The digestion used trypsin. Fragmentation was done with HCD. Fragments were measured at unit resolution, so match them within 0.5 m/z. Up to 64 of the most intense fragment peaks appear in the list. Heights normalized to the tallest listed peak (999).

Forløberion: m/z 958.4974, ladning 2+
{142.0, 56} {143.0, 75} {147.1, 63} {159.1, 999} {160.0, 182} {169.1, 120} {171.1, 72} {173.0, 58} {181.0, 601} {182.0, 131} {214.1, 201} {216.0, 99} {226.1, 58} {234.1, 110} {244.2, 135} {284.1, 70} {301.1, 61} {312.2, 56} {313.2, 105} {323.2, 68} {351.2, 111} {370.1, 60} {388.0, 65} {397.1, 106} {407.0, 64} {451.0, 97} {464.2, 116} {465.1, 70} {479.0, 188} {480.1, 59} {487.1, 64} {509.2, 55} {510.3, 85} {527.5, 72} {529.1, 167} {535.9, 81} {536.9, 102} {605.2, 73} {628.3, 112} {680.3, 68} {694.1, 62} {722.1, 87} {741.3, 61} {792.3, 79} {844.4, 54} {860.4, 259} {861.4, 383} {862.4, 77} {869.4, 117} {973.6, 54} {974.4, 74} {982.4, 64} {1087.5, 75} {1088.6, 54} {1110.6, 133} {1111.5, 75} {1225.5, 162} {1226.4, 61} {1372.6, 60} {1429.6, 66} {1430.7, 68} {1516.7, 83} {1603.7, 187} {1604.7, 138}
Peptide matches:
1. AAAVSSGFDGAIQLVSLN[Ammonia-loss]GR, 0.70
Annotation:
- 529.1: y5
- 628.3: y6
- 741.3: y7
- 869.4: y8
- 982.4: y9
- 1110.6: y11
- 1225.5: y12
- 1372.6: y13
- 1429.6: y14
- 1516.7: y15
- 1603.7: y16
- 143.0: b2
- 214.1: b3
- 313.2: b4
- 487.1: b6
- 312.2: y3-NH3
- 1111.5: y11 M+1
- 1226.4: y12 M+1
- 1430.7: y14 M+1
- 1604.7: y16 M+1